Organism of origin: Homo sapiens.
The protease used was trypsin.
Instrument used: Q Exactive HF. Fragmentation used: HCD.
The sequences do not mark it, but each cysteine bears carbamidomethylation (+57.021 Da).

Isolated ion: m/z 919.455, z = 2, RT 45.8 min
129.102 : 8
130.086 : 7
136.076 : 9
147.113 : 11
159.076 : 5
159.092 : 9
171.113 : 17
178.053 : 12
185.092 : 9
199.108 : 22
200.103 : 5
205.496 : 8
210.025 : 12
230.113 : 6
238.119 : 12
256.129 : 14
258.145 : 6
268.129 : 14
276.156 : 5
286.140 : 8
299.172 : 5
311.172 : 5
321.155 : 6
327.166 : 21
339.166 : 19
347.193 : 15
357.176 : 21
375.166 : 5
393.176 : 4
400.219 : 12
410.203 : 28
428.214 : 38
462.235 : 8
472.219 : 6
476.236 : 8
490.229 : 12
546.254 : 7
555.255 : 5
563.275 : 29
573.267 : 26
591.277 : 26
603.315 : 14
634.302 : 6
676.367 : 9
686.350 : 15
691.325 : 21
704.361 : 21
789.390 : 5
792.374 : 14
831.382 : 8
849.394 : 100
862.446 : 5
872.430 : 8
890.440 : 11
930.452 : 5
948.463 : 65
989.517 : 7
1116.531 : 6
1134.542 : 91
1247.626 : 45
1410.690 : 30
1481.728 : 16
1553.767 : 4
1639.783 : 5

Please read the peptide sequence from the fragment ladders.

The 2+ precursor ion, m/z 919.455, has neutral mass 1836.895 Da.

y-ion series, C-terminus onward, starting at 19.018 (water plus a proton):
y1 147.113: +128.095 = K
y2 276.156: +129.043 = E
y3 347.193: +71.037 = A
y4 476.236: +129.043 = E
y6 634.302: +158.066 = maybe A + S, or G + T; order not shown
y7 691.325: +57.023 = G
y8 792.374: +101.049 = T
y9 849.394: +57.020 = G
y10 948.463: +99.069 = V
y11 1134.542: +186.079 = W
y12 1247.626: +113.084 = L/I
y13 1410.690: +163.064 = Y
y14 1481.728: +71.038 = A
y16 1639.783: +158.055 = maybe A + S, or G + T; order not shown
The last y ion falls 198.12 short of MH+, which corresponds to maybe P + T, or V + V; order not shown

b series, read from the N-terminus, beginning at a proton (1.007):
b2 199.108: +198.101 = maybe P + T; order not shown
b3 286.140: +87.032 = S
b4 357.176: +71.036 = A
b5 428.214: +71.038 = A
b6 591.277: +163.063 = Y
b7 704.361: +113.084 = L/I
b8 890.440: +186.079 = W
b9 989.517: +99.077 = V

These singly charged ions give only part of the sequence: [198.101]SAAYLWVGTG[158.066]EAEK. Each L may be isoleucine.

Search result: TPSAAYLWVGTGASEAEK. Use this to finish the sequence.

Gap 198.101 -> TP (198.100)
Gap 158.066 -> AS (158.069)
Calculated mass 1836.889 Da; observed 1836.895 Da.

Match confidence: 99%
Interpreted peaks:
147.113: y(1)
276.156: y(2)
347.193: y(3)
476.236: y(4)
634.302: y(6)
691.325: y(7)
792.374: y(8)
849.394: y(9)
948.463: y(10)
1134.542: y(11)
1247.626: y(12)
1410.690: y(13)
1481.728: y(14)
1639.783: y(16)
199.108: b(2)
286.140: b(3)
357.176: b(4)
428.214: b(5)
591.277: b(6)
704.361: b(7)
890.440: b(8)
989.517: b(9)
129.102: y(1)-H2O
130.086: y(1)-NH3
831.382: y(9)-H2O
930.452: y(10)-H2O
1116.531: y(11)-H2O
268.129: b(3)-H2O
339.166: b(4)-H2O
410.203: b(5)-H2O
573.267: b(6)-H2O
686.350: b(7)-H2O
872.430: b(8)-H2O
171.113: a(2)
258.145: a(3)
400.219: a(5)
676.367: a(7)
862.446: a(8)
159.076: int(SA)
185.092: int(PS)
230.113: int(SAA)
238.119: int(PSA-H2O)
256.129: int(PSA)
327.166: int(PSAA)
393.176: int(SAAY)
490.229: int(PSAAY)
603.315: int(PSAAYL)
136.076: immonium Y
159.092: immonium W